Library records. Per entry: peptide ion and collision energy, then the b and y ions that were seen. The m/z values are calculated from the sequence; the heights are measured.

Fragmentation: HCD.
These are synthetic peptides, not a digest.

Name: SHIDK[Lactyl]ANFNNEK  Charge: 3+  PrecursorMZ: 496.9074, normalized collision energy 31
147.113 579 [y1],
225.098 999 [b2],
276.155 147 [y2],
326.158 88 [y5(2+)],
327.166 541 [b5(2+)],
338.182 556 [b3],
362.685 68 [b6(2+)],
383.180 68 [y6(2+)],
390.198 232 [y3],
453.209 914 [b4],
493.241 122 [b8(2+)],
504.241 706 [y4],
518.757 50 [y8(2+)],
607.283 306 [b10(2+)],
651.310 995 [y5],
653.325 856 [b5],
671.805 23 [b11(2+)],
724.362 564 [b6],
765.353 618 [y6],
836.390 318 [y7],
838.405 126 [b7]

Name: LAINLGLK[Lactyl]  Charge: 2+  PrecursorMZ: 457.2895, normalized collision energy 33
185.128 440 [b2],
298.213 25 [b3],
389.239 447 [y3],
412.255 16 [b4],
502.324 228 [y4],
616.366 406 [y5],
729.451 999 [y6]

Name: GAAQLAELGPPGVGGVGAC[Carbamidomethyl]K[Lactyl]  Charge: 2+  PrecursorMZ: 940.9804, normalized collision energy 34
129.066 109 [b2],
200.103 418 [b3],
328.162 349 [b4],
441.246 999 [b5],
512.283 177 [b6],
641.325 167 [b7],
754.409 158 [b8]

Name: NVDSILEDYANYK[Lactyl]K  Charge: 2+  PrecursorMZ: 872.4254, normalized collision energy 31
147.113 484 [y1],
214.119 999 [b2],
329.146 359 [b3],
347.229 532 [y2],
416.178 270 [b4],
510.292 373 [y3],
529.262 117 [b5],
624.335 206 [y4],
642.346 93 [b6],
695.372 177 [y5],
858.436 280 [y6],
973.463 258 [y7],
1049.479 17 [b9],
1102.505 285 [y8],
1120.516 30 [b10],
1215.589 257 [y9],
1328.673 65 [y10],
1415.705 117 [y11],
1530.732 200 [y12]